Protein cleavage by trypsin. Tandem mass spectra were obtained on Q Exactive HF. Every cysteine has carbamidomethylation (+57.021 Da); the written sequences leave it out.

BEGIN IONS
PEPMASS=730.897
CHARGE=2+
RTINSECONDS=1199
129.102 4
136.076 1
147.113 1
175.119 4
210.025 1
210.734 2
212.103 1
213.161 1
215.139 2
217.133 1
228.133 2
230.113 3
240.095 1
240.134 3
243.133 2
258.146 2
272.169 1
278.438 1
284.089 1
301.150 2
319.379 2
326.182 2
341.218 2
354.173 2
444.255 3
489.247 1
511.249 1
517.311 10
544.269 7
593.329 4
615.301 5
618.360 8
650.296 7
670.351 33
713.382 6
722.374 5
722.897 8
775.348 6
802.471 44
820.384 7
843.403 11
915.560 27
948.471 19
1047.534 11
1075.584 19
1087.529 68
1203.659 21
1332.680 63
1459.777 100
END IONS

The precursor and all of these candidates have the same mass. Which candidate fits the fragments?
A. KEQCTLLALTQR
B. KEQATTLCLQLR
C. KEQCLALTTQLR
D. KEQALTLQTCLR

Candidate C: KEQCLALTTQLR. Ion matches (b and y): 7 for A, 6 for B, 9 for C and 5 for D.

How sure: 99%
Fragment annotation:
y1: 175.119
b2-H2O: 240.134
b2: 258.146
y4: 517.311
y10-H2O^2: 593.329
y5: 618.360
p-NH3^2: 722.374
y7: 802.471
y8: 915.560
y9: 1075.584
y10: 1203.659
y11: 1332.680